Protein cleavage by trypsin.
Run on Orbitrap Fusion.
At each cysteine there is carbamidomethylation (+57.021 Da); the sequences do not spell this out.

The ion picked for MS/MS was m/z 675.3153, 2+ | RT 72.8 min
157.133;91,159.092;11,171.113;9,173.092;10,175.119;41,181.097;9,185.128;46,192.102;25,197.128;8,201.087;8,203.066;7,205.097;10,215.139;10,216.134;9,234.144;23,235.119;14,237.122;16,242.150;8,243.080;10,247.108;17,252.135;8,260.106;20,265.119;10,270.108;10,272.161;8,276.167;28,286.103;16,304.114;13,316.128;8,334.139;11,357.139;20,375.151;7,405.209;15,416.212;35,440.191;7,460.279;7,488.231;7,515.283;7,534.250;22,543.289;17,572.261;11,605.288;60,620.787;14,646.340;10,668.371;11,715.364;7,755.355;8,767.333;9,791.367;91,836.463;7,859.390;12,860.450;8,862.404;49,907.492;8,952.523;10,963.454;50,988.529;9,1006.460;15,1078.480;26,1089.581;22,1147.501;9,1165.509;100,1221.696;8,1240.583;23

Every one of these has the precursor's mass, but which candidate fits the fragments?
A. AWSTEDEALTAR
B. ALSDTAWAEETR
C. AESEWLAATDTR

B

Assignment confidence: fairly confident, 90%
Peak labels: 175.12 [y1] | 276.17 [y2] | 405.21 [y3] | 534.25 [y4] | 605.29 [y5] | 791.37 [y6] | 862.40 [y7] | 963.45 [y8] | 1078.48 [y9] | 1165.51 [y10] | 185.13 [b2] | 272.16 [b3] | 488.23 [b5] | 1147.50 [y10-H2O] | 157.13 [a2] | 173.09 [internal-TA] | 201.09 [internal-AE] | 203.07 [internal-SD] | 286.10 [internal-SDT-H2O] | 304.11 [internal-SDT] | 375.15 [internal-SDTA] | 159.09 [W immonium]